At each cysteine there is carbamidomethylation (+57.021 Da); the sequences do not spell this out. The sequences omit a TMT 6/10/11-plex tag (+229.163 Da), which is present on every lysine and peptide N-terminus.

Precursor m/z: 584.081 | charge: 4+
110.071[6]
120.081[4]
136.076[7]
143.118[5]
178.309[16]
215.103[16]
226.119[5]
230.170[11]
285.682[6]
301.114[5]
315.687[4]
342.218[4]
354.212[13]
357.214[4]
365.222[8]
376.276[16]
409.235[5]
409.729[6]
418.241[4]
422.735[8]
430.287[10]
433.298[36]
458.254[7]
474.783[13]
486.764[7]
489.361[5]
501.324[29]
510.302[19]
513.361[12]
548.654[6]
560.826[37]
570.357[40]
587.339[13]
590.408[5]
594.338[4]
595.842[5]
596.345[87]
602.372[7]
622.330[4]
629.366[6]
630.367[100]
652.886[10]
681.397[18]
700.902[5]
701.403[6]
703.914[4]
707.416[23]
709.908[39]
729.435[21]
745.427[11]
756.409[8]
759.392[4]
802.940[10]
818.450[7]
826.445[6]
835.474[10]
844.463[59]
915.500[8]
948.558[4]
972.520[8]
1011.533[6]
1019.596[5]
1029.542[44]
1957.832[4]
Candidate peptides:
  SLAEVN(deam)AGGIATAIQHHGK | 0.99
Modified residues: deamidation on N6
Monoisotopic mass: 2332.2905 Da
Bonds covered: 17 of 18
Observed mass: 2332.295 Da
Ions assigned: 110.071 [imm(H)], 215.103 [internal-VN(deam)], 230.170 [intact tag], 285.682 [y(3)^2], 301.114 [internal-N(deam)AGG], 354.212 [y(4)^2], 357.214 [internal-IATA], 376.276 [y(1)], 409.729 [y(5)-NH3^2], 418.241 [y(5)^2], 430.287 [b(2)], 433.298 [y(2)], 474.783 [y(6)^2], 501.324 [b(3)], 510.302 [y(7)^2], 560.826 [y(8)^2], 570.357 [y(3)], 587.339 [y(9)-H2O^2], 596.345 [y(9)^2], 602.372 [a(4)], 630.367 [b(4)], 652.886 [y(10)^2], 681.397 [y(11)^2], 700.902 [y(12)-H2O^2], 701.403 [y(12)-H2O^2 M+1], 707.416 [y(4)], 709.908 [y(12)^2], 729.435 [b(5)], 745.427 [y(13)^2], 802.940 [y(14)^2], 818.450 [y(5)-NH3], 826.445 [b(6)-H2O], 835.474 [y(5)], 844.463 [b(6)], 915.500 [b(7)], 948.558 [y(6)], 972.520 [b(8)], 1011.533 [b(9)-H2O], 1019.596 [y(7)], 1029.542 [b(9)]

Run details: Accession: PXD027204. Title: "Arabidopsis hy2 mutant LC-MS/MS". Source organism: Arabidopsis thaliana. Protein digestion was performed with trypsin. Instrument used: Orbitrap Fusion Lumos. Fragmentation used: HCD.